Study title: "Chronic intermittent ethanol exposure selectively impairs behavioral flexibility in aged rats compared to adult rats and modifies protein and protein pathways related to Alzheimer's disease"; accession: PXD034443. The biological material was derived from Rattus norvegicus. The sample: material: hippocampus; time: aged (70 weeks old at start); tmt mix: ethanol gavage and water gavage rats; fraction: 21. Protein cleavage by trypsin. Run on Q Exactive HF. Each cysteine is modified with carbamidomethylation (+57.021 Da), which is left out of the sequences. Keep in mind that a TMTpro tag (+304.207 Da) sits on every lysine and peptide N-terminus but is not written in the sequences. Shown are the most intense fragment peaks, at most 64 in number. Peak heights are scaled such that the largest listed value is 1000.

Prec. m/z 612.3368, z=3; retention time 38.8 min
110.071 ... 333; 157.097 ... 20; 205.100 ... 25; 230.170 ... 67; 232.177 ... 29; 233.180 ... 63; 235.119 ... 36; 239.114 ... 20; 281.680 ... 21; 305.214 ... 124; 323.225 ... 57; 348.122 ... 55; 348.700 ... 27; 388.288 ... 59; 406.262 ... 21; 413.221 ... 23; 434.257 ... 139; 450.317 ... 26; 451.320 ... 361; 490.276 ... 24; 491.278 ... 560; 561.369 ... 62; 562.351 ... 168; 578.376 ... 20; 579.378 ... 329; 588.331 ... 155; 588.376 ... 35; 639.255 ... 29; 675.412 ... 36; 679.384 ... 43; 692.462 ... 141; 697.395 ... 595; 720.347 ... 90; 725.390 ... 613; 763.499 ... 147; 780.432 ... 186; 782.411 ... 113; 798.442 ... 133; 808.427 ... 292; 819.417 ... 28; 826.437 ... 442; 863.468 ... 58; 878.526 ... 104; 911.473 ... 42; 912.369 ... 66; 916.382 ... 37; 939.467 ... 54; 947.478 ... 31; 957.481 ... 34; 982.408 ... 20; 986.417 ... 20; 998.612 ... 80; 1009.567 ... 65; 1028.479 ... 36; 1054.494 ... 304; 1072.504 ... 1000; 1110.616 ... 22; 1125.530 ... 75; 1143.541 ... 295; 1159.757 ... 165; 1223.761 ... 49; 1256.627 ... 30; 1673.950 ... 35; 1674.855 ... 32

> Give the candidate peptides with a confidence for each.
#1 EGPHTMDAIQK, probability 0.99

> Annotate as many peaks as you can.
| m/z | ion |
|---|---|
| 110.071 | H immonium |
| 235.119 | internal PH |
| 239.114 | internal HT |
| 281.680 | y(2)-NH3²⁺ |
| 305.214 | cleaved tag |
| 348.122 | internal TMD |
| 406.262 | a(1) |
| 434.257 | b(1) |
| 451.320 | y(1) |
| 491.278 | b(2) |
| 561.369 | y(2)-H2O |
| 562.351 | y(2)-NH3 |
| 579.378 | y(2) |
| 588.331 | b(3) |
| 692.462 | y(3) |
| 697.395 | a(4) |
| 725.390 | b(4) |
| 763.499 | y(4) |
| 798.442 | a(5) |
| 808.427 | b(5)-H2O |
| 826.437 | b(5) |
| 878.526 | y(5) |
| 939.467 | b(6)-H2O |
| 957.481 | b(6) |
| 1009.567 | y(6) |
| 1054.494 | b(7)-H2O |
| 1072.504 | b(7) |
| 1110.616 | y(7) |
| 1125.530 | b(8)-H2O |
| 1143.541 | b(8) |
| 1256.627 | b(9) |